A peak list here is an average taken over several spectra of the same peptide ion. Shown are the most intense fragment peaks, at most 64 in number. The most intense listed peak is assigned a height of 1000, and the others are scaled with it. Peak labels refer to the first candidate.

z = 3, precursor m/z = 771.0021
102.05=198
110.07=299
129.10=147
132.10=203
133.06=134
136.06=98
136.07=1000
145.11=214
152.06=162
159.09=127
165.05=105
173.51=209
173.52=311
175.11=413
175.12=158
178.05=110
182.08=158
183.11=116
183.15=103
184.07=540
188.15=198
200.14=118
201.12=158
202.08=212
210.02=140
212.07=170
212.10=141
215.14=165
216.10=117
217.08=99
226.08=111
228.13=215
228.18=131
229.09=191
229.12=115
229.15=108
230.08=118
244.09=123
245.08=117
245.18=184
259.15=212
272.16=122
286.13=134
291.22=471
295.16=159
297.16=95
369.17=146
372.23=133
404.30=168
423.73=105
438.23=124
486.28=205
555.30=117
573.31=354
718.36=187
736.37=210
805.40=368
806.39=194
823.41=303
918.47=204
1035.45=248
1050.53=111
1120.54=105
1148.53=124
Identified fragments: immonium E (102.05), y1 (132.10), immonium Y (136.07), whole tag (145.11), y2 (245.18), b1 (259.15), b2 (372.23), b3 (486.28), b4-H2O (555.30), b4 (573.31), b5-H2O (718.36), b5 (736.37), b6-H2O (805.40), b6-H2O isotope (806.39), b6 (823.41), b7-H2O (918.47), b8 (1050.53), b9-NH3 (1120.54)
Top candidate: [iTRAQ4plex]-NINSYSINSNQS[Phospho]M[Oxidation]DEELL (moderate, 80%); [iTRAQ4plex]-NINSYSINS[Phospho]NQSM[Oxidation]DEELL (very low, 15%)

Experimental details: Sample: Plasmodium falciparum. MS/MS fragmentation: HCD.